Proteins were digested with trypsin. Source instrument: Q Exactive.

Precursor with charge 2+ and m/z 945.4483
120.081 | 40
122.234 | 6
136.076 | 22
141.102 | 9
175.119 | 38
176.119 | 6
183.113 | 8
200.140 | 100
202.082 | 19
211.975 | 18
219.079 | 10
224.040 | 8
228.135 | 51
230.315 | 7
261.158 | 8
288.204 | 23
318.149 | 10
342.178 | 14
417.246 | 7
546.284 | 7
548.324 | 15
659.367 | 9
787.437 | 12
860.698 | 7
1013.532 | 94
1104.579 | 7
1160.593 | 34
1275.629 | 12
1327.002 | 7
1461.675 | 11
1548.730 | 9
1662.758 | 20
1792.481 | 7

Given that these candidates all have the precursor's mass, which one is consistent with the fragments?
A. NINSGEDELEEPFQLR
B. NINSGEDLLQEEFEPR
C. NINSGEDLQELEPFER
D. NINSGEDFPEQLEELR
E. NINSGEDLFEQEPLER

Option: D; peptide: NINSGEDFPEQLEELR. Matched b and y ions stand at 9 for A, 8 for B, 8 for C, 14 for D and 9 for E.

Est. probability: 99%
Peak labels: 200.140 a_2 | 1013.532 y_8 | 228.135 b_2 | 120.081 imm F | 175.119 y_1 | 1160.593 y_9 | 288.204 y_2 | 1662.758 y_14 | 202.082 NS internal | 342.178 b_3 | 787.437 y_6 | 1275.629 y_10 | 1461.675 y_12 | 659.367 y_5 | 1548.730 y_13 | 417.246 y_3 | 546.284 y_4